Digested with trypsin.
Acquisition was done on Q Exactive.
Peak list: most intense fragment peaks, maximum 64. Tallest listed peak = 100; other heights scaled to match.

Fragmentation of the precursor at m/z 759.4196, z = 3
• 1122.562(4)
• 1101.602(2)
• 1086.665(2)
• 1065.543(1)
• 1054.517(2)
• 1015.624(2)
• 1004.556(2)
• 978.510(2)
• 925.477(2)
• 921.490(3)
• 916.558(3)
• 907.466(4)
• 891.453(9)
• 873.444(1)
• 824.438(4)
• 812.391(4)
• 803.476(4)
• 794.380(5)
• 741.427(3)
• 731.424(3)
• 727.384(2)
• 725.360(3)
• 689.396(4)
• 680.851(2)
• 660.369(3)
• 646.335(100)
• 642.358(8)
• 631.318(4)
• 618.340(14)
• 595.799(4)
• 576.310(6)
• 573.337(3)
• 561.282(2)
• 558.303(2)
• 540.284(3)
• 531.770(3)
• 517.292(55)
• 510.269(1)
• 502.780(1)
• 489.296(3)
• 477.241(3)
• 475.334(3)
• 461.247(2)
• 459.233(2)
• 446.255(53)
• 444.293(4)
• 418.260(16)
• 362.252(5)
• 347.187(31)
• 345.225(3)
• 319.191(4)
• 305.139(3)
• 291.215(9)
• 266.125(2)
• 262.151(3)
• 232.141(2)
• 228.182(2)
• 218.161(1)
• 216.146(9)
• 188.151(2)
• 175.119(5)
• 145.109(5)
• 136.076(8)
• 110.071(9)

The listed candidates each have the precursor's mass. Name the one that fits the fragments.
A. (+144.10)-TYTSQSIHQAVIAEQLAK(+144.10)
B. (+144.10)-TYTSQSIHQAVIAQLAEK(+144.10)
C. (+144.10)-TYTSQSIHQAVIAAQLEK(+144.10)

(+144.10)-TYTSQSIHQAVIAEQLAK(+144.10), candidate A. Number of matched b and y ions: 15 for A, 13 for B and 13 for C.

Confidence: very strong, 99%
Fragment assignments:
110.071 → immonium H
136.076 → immonium Y
145.109 → cleaved tag
218.161 → a1
291.215 → y1
345.225 → y2-NH3
362.252 → y2
475.334 → y3
510.269 → b3
531.770 → b8^2+
595.799 → b9^2+
631.318 → b10^2+
680.851 → b11^2+
725.360 → b5
794.380 → b6-H2O
803.476 → y6
812.391 → b6
907.466 → b7-H2O
916.558 → y7
925.477 → b7
1015.624 → y8
1086.665 → y9